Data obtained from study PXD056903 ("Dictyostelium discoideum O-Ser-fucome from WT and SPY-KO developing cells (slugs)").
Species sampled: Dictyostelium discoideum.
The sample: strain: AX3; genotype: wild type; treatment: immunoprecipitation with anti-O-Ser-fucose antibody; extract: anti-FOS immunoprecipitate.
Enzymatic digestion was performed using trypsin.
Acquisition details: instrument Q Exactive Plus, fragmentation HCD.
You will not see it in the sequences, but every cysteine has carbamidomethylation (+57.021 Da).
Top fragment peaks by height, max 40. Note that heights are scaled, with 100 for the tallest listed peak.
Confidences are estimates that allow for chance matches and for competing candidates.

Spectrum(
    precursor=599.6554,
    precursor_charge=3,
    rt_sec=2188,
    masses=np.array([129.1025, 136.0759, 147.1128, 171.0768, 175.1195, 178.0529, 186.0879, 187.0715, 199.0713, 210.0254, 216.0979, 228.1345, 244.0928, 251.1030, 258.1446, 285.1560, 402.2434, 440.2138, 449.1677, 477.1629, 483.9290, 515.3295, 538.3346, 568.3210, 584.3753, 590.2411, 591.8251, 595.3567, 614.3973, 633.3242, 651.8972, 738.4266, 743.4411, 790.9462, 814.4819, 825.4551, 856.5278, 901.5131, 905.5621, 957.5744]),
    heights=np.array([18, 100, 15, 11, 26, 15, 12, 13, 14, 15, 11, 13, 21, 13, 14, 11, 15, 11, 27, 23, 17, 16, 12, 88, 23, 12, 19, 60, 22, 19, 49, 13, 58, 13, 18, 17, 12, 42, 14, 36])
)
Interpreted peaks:
147.1128	y1 +K
584.3753	y5
905.5621	y8 +IAH
538.3346	y10^2+ +AV
595.3567	y11^2+ +N
651.8972	y12^2+ +I
790.9462	y14^2+ +DY
129.1025	y1-H2O
258.1446	y2-NH3
825.4551	y15-H2O^2+
199.0713	b2-H2O
477.1629	b4-H2O
590.2411	b5-H2O
285.1560	internal-NAV
136.0759	immonium Y
Call: ESDYINAVIAHPVIQK (high)
Elemental formula: C81H129N21O25
Calculated mass: 1795.9468 Da
Explained intensity: 41%
Bonds covered: 7 of 15
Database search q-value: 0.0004
Measured neutral mass: 1795.944 Da
Stretches of unproven order: E1-S2, D3-Y4, A7-V8, I9-H11, P12-Q15